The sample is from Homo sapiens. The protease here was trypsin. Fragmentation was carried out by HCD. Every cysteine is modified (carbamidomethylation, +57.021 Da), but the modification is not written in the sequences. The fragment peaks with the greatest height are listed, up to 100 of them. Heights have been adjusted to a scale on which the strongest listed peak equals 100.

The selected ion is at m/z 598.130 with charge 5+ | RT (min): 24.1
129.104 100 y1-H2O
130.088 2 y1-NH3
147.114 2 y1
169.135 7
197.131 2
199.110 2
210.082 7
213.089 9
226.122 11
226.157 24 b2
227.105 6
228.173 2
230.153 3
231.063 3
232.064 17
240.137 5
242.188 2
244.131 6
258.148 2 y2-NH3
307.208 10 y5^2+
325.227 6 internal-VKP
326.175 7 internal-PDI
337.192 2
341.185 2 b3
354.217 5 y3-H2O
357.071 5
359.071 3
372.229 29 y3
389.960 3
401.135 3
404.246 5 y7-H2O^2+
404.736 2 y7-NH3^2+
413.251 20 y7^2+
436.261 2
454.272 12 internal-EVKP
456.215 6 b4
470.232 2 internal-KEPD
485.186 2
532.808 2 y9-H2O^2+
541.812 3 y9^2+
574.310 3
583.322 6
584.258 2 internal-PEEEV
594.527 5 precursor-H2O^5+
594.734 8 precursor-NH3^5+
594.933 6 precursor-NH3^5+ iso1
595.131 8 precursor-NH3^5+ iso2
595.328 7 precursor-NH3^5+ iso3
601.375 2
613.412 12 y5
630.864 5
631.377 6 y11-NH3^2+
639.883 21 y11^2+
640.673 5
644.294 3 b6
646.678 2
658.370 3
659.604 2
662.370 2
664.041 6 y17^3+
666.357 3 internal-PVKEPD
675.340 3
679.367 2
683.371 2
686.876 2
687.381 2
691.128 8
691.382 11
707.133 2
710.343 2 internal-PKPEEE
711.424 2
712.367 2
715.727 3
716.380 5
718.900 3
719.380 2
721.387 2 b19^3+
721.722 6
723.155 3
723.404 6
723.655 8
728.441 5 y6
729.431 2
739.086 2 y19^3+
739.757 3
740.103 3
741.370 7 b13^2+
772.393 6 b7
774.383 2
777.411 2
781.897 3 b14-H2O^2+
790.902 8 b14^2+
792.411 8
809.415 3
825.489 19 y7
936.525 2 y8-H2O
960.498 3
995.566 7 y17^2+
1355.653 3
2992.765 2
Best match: PKDDSTKPKPEEEVKPVKEPDIKPQK
Probability correct: 0.99
Modified residues: none; Elemental formula: C132H220N34O44; Monoisotopic mass: 2985.6023 Da; Intensity explained: 62%; Cleavages seen: 15 of 25; Measured neutral mass: 2985.614 Da; Order taken from the database: P1-K2, S5-T6, P8-K9, P10-E13, P16-V17, K18-E19, I22-K23, P24-Q25